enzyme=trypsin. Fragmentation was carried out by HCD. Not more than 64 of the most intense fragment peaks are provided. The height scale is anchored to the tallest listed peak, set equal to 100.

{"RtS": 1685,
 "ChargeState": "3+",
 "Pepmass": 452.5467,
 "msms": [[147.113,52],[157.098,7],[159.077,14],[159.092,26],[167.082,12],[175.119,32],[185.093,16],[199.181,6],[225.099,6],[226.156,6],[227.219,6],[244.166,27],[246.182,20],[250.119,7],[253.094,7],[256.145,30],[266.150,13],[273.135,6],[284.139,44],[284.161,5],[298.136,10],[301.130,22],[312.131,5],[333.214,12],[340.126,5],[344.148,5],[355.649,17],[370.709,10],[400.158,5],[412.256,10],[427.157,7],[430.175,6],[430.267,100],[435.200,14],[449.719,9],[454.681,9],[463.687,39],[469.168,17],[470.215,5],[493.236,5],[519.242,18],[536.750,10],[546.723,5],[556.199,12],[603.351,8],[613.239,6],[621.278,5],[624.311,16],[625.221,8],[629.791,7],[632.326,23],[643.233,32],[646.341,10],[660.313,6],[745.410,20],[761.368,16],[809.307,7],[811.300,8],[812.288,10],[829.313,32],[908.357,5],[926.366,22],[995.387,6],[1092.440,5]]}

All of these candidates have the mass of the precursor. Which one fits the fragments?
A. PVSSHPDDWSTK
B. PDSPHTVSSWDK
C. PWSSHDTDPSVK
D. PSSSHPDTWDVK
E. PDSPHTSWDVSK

C (PWSSHDTDPSVK). Matching the b and y ions to the spectrum gives 3 for A, 2 for B, 15 for C, 4 for D and 3 for E.

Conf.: near certain
Annotation: 147.113 = y1+, 157.098 = int(PS-CO), 159.092 = W immonium, 167.082 = int(PS-H2O), 185.093 = int(PS), 225.099 = int(SH), 246.182 = y2+, 253.094 = int(HD), 256.145 = a2+, 266.150 = int(PSV-H2O), 284.139 = b2+, 284.161 = int(PSV), 298.136 = b5++, 312.131 = int(SSH), 333.214 = y3+, 340.126 = int(SHD), 355.649 = b6++, 412.256 = y4-H2O+, 427.157 = int(SSHD), 430.267 = y4+, 449.719 = y8++, 454.681 = b8-H2O++, 463.687 = b8++, 469.168 = int(HDTD), 493.236 = y9++, 536.750 = y10++, 546.723 = b10-H2O++, 621.278 = y11-NH3++, 629.791 = y11++, 646.341 = y6+, 761.368 = y7+, 908.357 = b8-H2O+, 926.366 = b8+, 1092.440 = b10-H2O+